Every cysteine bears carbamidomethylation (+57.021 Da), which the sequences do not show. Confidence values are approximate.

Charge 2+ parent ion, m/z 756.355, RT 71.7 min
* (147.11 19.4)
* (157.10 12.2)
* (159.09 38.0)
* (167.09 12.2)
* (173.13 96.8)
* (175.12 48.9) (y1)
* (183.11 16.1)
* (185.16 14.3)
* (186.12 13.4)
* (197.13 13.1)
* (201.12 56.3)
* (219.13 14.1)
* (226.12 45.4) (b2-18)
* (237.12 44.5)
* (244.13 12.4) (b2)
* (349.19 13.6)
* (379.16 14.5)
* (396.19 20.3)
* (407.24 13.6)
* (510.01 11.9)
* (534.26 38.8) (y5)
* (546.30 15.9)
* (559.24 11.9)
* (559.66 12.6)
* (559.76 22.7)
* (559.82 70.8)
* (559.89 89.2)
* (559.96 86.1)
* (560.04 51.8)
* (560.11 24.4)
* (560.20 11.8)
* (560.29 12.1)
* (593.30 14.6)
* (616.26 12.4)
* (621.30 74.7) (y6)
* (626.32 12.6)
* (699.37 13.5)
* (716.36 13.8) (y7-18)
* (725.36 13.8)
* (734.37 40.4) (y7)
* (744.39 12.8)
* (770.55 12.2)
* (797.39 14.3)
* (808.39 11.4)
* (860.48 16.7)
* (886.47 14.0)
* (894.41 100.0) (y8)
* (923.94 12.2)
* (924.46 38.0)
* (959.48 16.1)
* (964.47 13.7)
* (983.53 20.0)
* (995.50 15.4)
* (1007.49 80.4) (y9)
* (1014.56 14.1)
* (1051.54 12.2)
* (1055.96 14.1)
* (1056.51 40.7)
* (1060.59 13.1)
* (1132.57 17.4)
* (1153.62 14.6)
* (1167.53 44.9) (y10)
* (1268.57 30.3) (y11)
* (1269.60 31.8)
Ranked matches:
#1 [Carbamyl]-TVTCLCLSSSGQR 0.90
Mods: carbamylation on the N-terminus; Bond coverage: 8 of 12; Taxon: Homo sapiens; Residues whose order the peaks leave open: T1-V2, S9-Q12

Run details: The sample analysed here came from Homo sapiens. The sample: strain: NB4; material: cells; medium: RPMI-1640; method: label-free nanoLC-MS/MS, Q Exactive, Top10 HCD. The sample was digested using trypsin. The technique used to fragment the peptides was HCD.